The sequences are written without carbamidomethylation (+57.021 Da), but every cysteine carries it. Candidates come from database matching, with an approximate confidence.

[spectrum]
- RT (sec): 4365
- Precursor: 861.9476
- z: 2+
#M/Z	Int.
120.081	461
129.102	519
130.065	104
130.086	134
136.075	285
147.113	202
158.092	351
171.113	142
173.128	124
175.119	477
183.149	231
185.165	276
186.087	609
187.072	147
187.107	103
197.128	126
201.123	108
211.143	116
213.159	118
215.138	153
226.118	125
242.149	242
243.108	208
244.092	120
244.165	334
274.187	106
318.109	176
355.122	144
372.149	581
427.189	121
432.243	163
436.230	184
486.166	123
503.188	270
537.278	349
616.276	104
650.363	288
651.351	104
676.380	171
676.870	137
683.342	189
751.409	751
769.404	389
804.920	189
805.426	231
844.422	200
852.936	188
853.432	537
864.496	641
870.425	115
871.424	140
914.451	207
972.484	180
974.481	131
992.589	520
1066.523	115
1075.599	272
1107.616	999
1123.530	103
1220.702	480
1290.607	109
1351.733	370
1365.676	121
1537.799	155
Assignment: NAGEMIDKLTLTFNR
P(correct): 0.99
Formula: C74H123N21O24S
Calculated mass: 1721.8771 Da
Mass error: +2.1 ppm
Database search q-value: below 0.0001
From protein: ATP synthase subunit gamma (100115633, A0A7M6UG97)
Species: Nasonia vitripennis
Order taken from the database: F13-N14
Matched peaks:
120.081 F immonium
158.092 a2
175.119 y1
186.087 b2
187.072 internal GE
197.128 internal LT-H2O
215.138 internal LT
243.108 b3
318.109 internal GEM
355.122 b4-NH3
372.149 b4
436.230 y3
486.166 b5-NH3
503.188 b5
537.278 y4
616.276 b6
650.363 y5
676.380 y11^2
751.409 y6
769.404 y13^2
804.920 y14^2
805.426 y14^2 iso1
852.936 p-H2O^2
853.432 p-NH3^2
864.496 y7
972.484 b9
992.589 y8
1107.616 y9
1220.702 y10
1351.733 y11
1537.799 y13

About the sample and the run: The sample was prepared from Nasonia vitripennis. Enzyme: trypsin. Mass spectrometer: Q Exactive HF.